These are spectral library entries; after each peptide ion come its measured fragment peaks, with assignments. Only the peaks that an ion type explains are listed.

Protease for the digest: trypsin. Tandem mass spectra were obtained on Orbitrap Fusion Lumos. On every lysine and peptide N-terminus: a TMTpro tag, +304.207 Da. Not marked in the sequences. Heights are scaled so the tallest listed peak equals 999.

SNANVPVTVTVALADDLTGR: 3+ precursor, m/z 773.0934
- moz 169.133 RelativeIntensity 57 ann internal VP-CO
- moz 197.128 RelativeIntensity 75 ann internal VP
- moz 201.122 RelativeIntensity 40 ann internal VT
- moz 232.141 RelativeIntensity 64 ann y2
- moz 280.164 RelativeIntensity 236 ann internal PVT-H2O
- moz 298.174 RelativeIntensity 154 ann internal PVT
- moz 446.271 RelativeIntensity 149 ann y4
- moz 506.288 RelativeIntensity 115 ann b2
- moz 561.296 RelativeIntensity 150 ann y5
- moz 577.325 RelativeIntensity 132 ann b3
- moz 663.374 RelativeIntensity 42 ann a4
- moz 676.324 RelativeIntensity 105 ann y6
- moz 691.367 RelativeIntensity 541 ann b4
- moz 747.360 RelativeIntensity 185 ann y7
- moz 762.443 RelativeIntensity 86 ann a5
- moz 790.435 RelativeIntensity 999 ann b5
- moz 860.445 RelativeIntensity 219 ann y8
- moz 931.481 RelativeIntensity 279 ann y9
- moz 986.560 RelativeIntensity 73 ann b7
- moz 1030.552 RelativeIntensity 131 ann y10
- moz 1131.592 RelativeIntensity 177 ann y11
- moz 1230.657 RelativeIntensity 73 ann y12
- moz 1331.708 RelativeIntensity 62 ann y13
- moz 1527.831 RelativeIntensity 47 ann y15
Estimated probability: 99%